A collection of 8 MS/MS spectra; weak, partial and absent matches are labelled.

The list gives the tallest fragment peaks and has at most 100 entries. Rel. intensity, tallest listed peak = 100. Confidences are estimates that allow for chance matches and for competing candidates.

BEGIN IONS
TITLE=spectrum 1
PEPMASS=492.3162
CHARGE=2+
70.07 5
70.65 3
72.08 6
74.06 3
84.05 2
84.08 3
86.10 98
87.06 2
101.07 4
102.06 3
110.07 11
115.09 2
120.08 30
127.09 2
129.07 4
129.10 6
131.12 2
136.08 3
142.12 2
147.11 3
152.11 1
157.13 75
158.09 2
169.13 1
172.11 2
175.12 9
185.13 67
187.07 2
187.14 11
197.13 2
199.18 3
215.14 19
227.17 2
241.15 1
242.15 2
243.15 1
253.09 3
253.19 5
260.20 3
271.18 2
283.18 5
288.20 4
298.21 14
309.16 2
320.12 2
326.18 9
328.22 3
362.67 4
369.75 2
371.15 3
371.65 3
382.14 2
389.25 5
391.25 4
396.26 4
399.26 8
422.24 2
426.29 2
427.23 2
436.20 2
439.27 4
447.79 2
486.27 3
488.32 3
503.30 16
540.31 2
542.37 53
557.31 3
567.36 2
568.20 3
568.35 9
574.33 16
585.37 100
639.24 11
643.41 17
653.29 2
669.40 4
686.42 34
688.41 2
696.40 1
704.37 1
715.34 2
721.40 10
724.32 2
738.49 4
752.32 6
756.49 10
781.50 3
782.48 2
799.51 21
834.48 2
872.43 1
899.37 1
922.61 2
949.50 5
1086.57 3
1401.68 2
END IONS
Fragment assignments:
| m/z | ion |
|---|---|
| 147.11 | y1 |
| 260.20 | y2 |
| 488.32 | y4 |
| 585.37 | y5 |
| 686.42 | y6 |
| 799.51 | y7 |
| 185.13 | b2 |
| 298.21 | b3 |
| 399.26 | b4 |
| 129.10 | y1-H2O |
| 568.35 | y5-NH3 |
| 669.40 | y6-NH3 |
| 781.50 | y7-H2O |
| 782.48 | y7-NH3 |
| 391.25 | y7-H2O^2+ |
| 447.79 | y8-H2O^2+ |
| 157.13 | a2 |
| 187.14 | LT-CO internal |
| 197.13 | LT-H2O internal |
| 199.18 | LL-CO internal |
| 215.14 | LT internal |
| 227.17 | LL internal |
| 326.18 | PGK[Carbamyl] internal |
| 328.22 | LLT internal |
| 427.23 | TPGK[Carbamyl] internal |
| 439.27 | PGK[Carbamyl]L internal |
| 70.07 | imm. P |
| 74.06 | imm. T |
| 84.08 | imm. K-NH3 |
| 86.10 | imm. L/I |
Top hit: ALLTPGK[Carbamyl]LK
How sure: strong, 90%
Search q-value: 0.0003

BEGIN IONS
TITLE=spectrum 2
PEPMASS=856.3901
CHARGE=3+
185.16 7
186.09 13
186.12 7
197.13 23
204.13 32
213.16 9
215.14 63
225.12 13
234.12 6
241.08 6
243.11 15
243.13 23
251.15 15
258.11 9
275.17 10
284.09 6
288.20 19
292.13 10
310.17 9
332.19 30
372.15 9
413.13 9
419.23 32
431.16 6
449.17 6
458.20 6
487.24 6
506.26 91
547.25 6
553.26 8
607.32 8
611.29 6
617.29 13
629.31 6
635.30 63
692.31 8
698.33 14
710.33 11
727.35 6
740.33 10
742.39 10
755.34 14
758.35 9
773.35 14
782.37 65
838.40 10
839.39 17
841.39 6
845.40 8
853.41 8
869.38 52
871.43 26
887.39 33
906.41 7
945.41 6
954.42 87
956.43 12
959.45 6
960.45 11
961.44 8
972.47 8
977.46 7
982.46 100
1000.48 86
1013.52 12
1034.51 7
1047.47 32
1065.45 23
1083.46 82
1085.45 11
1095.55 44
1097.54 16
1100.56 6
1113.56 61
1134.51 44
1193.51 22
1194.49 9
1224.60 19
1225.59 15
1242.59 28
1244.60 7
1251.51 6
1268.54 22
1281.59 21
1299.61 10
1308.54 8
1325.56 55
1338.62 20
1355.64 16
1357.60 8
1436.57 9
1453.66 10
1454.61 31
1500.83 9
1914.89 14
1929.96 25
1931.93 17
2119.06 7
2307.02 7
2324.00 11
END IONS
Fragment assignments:
| m/z | ion |
|---|---|
| 204.13 | y2 |
| 275.17 | y3 |
| 332.19 | y4 |
| 419.23 | y5 |
| 506.26 | y6 |
| 635.30 | y7 |
| 782.37 | y8 |
| 954.42 | y9 |
| 1083.46 | y10 |
| 1268.54 | y12 |
| 1325.56 | y13 |
| 1454.61 | y14 |
| 243.13 | b2 |
| 773.35 | b6 |
| 887.39 | b7 |
| 1000.48 | b8 |
| 1113.56 | b9 |
| 1242.59 | b10 |
| 1299.61 | b11 |
| 186.12 | y2-H2O |
| 617.29 | y7-H2O |
| 1065.45 | y10-H2O |
| 1193.51 | y11-H2O |
| 1194.49 | y11-NH3 |
| 1251.51 | y12-NH3 |
| 1308.54 | y13-NH3 |
| 2307.02 | y21-H2O |
| 225.12 | b2-H2O |
| 755.34 | b6-H2O |
| 869.38 | b7-H2O |
| 982.46 | b8-H2O |
| 1095.55 | b9-H2O |
| 1224.60 | b10-H2O |
| 215.14 | a2 |
| 186.09 | GQ internal |
| 243.11 | GGQ internal |
| 258.11 | QE internal |
| 372.15 | EGGQ internal |
| 431.16 | ED[Carbamidomethyl]F-H2O internal |
| 449.17 | ED[Carbamidomethyl]F internal |
Top hit: EIETYHNLLEGGQED[Carbamidomethyl]FESSGAGK
How sure: moderate, 75%

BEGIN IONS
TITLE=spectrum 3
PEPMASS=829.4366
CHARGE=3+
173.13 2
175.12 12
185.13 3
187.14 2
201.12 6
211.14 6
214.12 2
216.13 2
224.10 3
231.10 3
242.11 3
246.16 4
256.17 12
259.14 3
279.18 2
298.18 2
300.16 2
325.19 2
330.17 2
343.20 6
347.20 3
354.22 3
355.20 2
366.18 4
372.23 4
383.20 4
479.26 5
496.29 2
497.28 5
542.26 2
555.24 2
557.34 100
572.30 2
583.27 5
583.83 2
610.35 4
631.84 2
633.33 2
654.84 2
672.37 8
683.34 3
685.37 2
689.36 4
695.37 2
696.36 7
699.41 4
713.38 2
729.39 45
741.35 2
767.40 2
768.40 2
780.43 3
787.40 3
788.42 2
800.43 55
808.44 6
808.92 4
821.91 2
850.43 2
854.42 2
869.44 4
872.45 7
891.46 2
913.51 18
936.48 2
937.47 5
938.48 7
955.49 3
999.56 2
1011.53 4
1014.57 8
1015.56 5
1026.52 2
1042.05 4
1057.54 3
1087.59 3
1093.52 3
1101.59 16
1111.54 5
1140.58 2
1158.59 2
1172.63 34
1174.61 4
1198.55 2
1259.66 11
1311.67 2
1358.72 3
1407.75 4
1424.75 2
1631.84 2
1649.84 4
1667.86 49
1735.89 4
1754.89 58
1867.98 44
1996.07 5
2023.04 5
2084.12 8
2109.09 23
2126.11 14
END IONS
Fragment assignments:
| m/z | ion |
|---|---|
| 175.12 | y1 |
| 246.16 | y2 |
| 347.20 | y3 |
| 557.34 | y5 |
| 279.18 | y5^2+ |
| 672.37 | y6 |
| 729.39 | y7 |
| 800.43 | y8 |
| 913.51 | y9 |
| 1014.57 | y10 |
| 256.17 | b3 |
| 343.20 | b4 |
| 787.40 | b15^2+ |
| 2126.11 | y20-H2O |
| 325.19 | b4-H2O |
| 173.13 | LS-CO internal |
| 185.13 | AL internal |
| 201.12 | LS internal |
| 211.14 | PI internal |
| 298.18 | LSP internal |
Top hit: AALSK[Carbamidomethyl]LSPEM[Oxidation]VSANTLAGDPITAR
How sure: weak, 45%
Not ruled out: AALSKLSPE[Carbamidomethyl]M[Oxidation]VSANTLAGDPITAR (very weak, 20%)
Localization is not certain.

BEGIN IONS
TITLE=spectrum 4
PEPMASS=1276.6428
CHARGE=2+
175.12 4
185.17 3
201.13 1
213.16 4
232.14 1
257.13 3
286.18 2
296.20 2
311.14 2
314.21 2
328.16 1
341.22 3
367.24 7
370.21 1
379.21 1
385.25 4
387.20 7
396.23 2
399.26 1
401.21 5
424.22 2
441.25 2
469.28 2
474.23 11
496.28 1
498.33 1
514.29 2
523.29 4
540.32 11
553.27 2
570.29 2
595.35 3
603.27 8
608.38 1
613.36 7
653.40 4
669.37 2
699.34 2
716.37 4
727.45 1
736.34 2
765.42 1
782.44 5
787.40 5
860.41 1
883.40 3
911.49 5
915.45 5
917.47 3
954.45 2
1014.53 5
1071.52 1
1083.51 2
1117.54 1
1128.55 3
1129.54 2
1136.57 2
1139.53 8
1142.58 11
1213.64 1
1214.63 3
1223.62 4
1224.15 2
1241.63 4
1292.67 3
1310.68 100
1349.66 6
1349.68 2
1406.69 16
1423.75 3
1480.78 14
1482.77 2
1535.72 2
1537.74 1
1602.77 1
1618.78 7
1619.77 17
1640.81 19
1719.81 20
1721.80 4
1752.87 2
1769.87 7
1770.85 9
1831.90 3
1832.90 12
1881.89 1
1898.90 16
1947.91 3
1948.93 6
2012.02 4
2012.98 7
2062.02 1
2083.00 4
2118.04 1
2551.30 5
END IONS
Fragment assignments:
| m/z | ion |
|---|---|
| 175.12 | y1 |
| 387.20 | y3 |
| 474.23 | y4 |
| 603.27 | y5 |
| 716.37 | y6 |
| 787.40 | y7 |
| 915.45 | y8 |
| 1014.53 | y9 |
| 1142.58 | y11 |
| 1213.64 | y12 |
| 1310.68 | y13 |
| 1423.75 | y14 |
| 1480.78 | y15 |
| 1640.81 | y16 |
| 1769.87 | y17 |
| 1898.90 | y18 |
| 2012.02 | y19 |
| 2083.00 | y20 |
| 213.16 | b2 |
| 341.22 | b3 |
| 469.28 | b4 |
| 540.32 | b5 |
| 653.40 | b6 |
| 782.44 | b7 |
| 911.49 | b8 |
| 1071.52 | b9 |
| 1128.55 | b10 |
| 1241.63 | b11 |
| 699.34 | y6-NH3 |
| 1292.67 | y13-H2O |
| 1881.89 | y18-NH3 |
| 523.29 | b5-NH3 |
| 765.42 | b7-NH3 |
| 1223.62 | b11-H2O |
| 185.17 | a2 |
| 2551.30 | p |
| 257.13 | QQ internal |
| 328.16 | QQA internal |
| 370.21 | IQQ internal |
| 396.23 | PAGAV internal |
| 401.21 | AIES internal |
| 441.25 | IQQA internal |
Top hit: VIQQALEEC[Carbamidomethyl]GLPAGAVQAIESPDR selected as M+1
How sure: very strong, 99%
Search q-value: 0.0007 | From protein: Gamma-glutamyl phosphate reductase (proA, A0A2T4XZL5)

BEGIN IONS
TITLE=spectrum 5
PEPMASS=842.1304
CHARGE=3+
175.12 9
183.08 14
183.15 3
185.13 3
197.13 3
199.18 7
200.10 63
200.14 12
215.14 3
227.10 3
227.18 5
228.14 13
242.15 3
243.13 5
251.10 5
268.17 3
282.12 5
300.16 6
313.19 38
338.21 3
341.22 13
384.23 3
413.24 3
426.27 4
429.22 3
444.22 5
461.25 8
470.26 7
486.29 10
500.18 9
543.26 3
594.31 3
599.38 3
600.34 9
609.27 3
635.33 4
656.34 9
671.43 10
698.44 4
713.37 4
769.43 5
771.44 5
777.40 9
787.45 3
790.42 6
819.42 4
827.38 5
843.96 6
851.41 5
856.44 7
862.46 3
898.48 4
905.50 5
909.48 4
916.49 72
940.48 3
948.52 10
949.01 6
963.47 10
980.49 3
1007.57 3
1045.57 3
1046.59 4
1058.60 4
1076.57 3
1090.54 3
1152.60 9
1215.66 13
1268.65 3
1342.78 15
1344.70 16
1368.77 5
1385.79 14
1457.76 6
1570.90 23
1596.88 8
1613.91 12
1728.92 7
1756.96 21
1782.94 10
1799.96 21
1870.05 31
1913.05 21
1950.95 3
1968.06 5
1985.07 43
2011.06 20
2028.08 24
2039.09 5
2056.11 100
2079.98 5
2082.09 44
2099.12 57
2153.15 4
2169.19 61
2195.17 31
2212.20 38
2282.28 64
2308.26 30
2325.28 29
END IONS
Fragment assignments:
| m/z | ion |
|---|---|
| 175.12 | y1 |
| 671.43 | y5 |
| 1385.79 | y11 |
| 1613.91 | y13 |
| 1728.92 | y14 |
| 1799.96 | y15 |
| 1913.05 | y16 |
| 2028.08 | y17 |
| 2099.12 | y18 |
| 2212.20 | y19 |
| 2325.28 | y20 |
| 200.10 | b2 |
| 313.19 | b3 |
| 426.27 | b4 |
| 769.43 | y6-NH3 |
| 1368.77 | y11-NH3 |
| 1596.88 | y13-NH3 |
| 1782.94 | y15-NH3 |
| 948.52 | y16-NH3^2+ |
| 2011.06 | y17-NH3 |
| 2082.09 | y18-NH3 |
| 2195.17 | y19-NH3 |
| 2308.26 | y20-NH3 |
| 183.08 | b2-NH3 |
| 185.13 | LA internal |
| 199.18 | LL-CO internal |
| 200.14 | LN-CO internal |
| 227.18 | LL internal |
| 228.14 | LN internal |
| 242.15 | QL internal |
| 300.16 | LAD internal |
| 341.22 | LLN internal |
| 413.24 | LLAD internal |
Top hit: AQLLADLADLDVLSKD[Carbamidomethyl]DLLNRR
How sure: very weak, 35%
Not ruled out: AQLLADLADLDVLSK[Carbamidomethyl]DDLLNRR (very weak, 30%); AQLLADLADLDVLSKDD[Carbamidomethyl]LLNRR (very weak, 5%)
Localization is not certain.

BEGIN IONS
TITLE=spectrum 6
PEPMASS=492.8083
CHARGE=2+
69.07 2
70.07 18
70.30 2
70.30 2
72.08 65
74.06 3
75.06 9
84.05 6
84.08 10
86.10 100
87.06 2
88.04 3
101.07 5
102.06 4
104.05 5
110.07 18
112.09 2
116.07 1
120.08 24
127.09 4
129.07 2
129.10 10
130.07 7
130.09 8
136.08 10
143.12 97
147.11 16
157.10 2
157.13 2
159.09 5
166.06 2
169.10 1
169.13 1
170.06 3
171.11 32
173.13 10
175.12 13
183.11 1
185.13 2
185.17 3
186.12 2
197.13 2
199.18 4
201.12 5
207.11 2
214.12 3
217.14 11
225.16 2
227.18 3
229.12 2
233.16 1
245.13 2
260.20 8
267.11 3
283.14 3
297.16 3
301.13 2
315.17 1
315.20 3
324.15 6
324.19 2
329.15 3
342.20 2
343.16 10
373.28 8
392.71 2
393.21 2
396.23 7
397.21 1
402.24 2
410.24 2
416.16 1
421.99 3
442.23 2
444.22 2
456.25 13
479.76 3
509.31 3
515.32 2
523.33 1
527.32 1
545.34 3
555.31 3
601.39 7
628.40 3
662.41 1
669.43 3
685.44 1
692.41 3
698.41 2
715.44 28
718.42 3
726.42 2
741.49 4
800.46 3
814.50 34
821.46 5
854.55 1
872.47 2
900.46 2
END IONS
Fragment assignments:
| m/z | ion |
|---|---|
| 147.11 | y1 |
| 260.20 | y2 |
| 373.28 | y3 |
| 601.39 | y5 |
| 715.44 | y6 |
| 814.50 | y7 |
| 171.11 | b2 |
| 129.10 | y1-H2O |
| 130.09 | y1-NH3 |
| 698.41 | y6-NH3 |
| 143.12 | a2 |
| 186.12 | VN-CO internal |
| 199.18 | IL-CO internal |
| 201.12 | S[Formyl]I-CO internal |
| 214.12 | VN internal |
| 227.18 | IL internal |
| 229.12 | S[Formyl]I internal |
| 324.19 | S[Formyl]IL-H2O internal |
| 329.15 | VNS[Formyl] internal |
| 342.20 | S[Formyl]IL internal |
| 343.16 | NS[Formyl]I internal |
| 442.23 | IVNS[Formyl] internal |
| 456.25 | NS[Formyl]IL internal |
| 72.08 | imm. V |
| 84.08 | imm. K-NH3 |
| 86.10 | imm. L/I |
| 87.06 | imm. N |
Top hit: GIVNS[Formyl]ILIK
How sure: strong, 90%
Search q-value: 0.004

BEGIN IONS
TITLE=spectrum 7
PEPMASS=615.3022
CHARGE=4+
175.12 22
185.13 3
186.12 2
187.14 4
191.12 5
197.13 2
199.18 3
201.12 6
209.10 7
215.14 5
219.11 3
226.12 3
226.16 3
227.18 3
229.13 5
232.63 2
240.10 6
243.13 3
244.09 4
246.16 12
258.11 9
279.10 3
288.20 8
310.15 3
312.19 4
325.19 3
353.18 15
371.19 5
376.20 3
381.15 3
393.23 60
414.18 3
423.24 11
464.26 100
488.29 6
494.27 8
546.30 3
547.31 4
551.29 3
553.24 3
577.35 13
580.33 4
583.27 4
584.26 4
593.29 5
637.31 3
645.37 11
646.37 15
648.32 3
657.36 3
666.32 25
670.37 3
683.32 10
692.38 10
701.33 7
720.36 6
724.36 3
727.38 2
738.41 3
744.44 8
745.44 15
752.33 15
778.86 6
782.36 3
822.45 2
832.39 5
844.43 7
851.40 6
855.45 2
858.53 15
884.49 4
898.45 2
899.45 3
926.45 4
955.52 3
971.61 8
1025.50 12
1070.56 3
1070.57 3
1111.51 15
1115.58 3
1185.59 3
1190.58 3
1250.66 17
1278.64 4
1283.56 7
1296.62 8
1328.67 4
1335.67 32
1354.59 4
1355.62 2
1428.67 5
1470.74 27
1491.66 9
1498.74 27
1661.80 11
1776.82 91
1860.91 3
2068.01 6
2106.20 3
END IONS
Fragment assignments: -
Top hit: not identified

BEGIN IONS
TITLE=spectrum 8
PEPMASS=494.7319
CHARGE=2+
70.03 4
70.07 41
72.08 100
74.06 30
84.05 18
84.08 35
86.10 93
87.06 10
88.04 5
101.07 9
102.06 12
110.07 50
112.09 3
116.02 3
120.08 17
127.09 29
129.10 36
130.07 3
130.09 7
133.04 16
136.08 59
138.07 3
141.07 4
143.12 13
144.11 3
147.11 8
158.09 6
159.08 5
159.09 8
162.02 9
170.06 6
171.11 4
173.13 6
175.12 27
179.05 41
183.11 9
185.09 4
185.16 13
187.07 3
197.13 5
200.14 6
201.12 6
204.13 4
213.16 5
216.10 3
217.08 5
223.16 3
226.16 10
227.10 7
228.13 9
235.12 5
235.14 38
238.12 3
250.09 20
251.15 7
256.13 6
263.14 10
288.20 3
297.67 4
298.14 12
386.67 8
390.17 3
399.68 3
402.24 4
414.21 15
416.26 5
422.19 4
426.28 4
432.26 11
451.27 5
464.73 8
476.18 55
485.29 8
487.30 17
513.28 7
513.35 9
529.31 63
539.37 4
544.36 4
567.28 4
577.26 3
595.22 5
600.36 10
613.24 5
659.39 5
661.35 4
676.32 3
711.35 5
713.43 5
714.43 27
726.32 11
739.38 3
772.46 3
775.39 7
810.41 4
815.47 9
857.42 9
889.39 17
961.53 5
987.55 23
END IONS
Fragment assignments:
| m/z | ion |
|---|---|
| 179.05 | y1 |
| 250.09 | y2 |
| 476.18 | y4 |
| 613.24 | y5 |
| 726.32 | y6 |
| 889.39 | y7 |
| 263.14 | b2 |
| 513.28 | b4 |
| 739.38 | b6 |
| 810.41 | b7 |
| 595.22 | y5-H2O |
| 235.14 | a2 |
| 485.29 | a4 |
| 223.16 | LH-CO internal |
| 227.10 | PE internal |
| 235.12 | HP internal |
| 251.15 | LH internal |
| 298.14 | PEA internal |
| 414.21 | YLH internal |
| 70.07 | imm. P |
| 72.08 | imm. V |
| 84.05 | imm. E-H2O |
| 86.10 | imm. L/I |
| 102.06 | imm. E |
| 110.07 | imm. H |
| 133.04 | imm. C(cam) |
| 136.08 | imm. Y |
Top hit: VYLHPEAC[Carbamidomethyl]
How sure: very strong, 99%
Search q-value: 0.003 | Cleavage: one end was not made by the enzyme

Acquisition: The sample material stems from Enterobacter cloacae. Protease for the digest: trypsin. Instrument of acquisition: Q Exactive Plus. Multiply charged fragments may be listed at their singly charged m/z, since the data were charge-deconvoluted.